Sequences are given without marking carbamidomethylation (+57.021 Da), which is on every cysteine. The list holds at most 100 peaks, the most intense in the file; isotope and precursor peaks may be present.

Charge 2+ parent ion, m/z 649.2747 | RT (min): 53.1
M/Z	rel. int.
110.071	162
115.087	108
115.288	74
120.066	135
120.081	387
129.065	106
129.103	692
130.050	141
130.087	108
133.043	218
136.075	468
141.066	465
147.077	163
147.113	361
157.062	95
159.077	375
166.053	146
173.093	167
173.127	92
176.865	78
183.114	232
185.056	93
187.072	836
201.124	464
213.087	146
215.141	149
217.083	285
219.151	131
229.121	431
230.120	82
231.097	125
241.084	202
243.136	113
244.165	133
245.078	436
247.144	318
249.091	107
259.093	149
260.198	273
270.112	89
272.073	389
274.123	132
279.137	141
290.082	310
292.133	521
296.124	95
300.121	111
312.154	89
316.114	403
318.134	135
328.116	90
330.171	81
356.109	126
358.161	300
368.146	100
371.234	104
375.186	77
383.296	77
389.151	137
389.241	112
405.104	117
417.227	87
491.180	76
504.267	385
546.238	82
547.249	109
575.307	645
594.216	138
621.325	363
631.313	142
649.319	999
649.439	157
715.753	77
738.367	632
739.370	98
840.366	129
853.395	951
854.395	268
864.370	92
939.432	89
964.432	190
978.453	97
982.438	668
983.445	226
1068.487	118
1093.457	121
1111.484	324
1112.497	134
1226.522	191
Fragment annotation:
  147.113 y1 +K
  260.198 y2 +L
  389.241 y3 +E
  504.267 y4 +D
  575.307 y5 +A
  738.367 y6 +Y
  853.395 y7 +D
  982.438 y8 +E
  1111.484 y9 +E
  187.072 b2 +AD
  316.114 b3 +E
  129.103 y1-H2O
  130.087 y1-NH3
  371.234 y3-H2O
  964.432 y8-H2O
  159.077 a2
  358.161 internal DEL
  136.075 Y immonium
  739.370 y6 13C
  854.395 y7 13C
  983.445 y8 13C
Peptide matches:
1. ADEEDYADELK (prob. 0.99)
Formula: C54H80N12O25
Theoretical neutral mass: 1296.5358 Da
Precursor error: -0.7 ppm
Taxon: Danio rerio
Neutral mass: 1296.535 Da
Order not shown by the fragments: A1-D2

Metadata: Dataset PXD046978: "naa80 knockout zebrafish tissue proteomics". Sampled organism(s): Danio rerio. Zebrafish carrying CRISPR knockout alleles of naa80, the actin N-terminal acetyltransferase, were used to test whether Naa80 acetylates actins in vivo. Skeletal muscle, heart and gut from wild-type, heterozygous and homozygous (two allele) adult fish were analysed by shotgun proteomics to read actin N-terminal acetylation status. The sample: material: gut; genotype: wild type. Proteolytic enzyme: trypsin. The peptide ions were fragmented by HCD; the mass spectrometer was Orbitrap Exploris 480.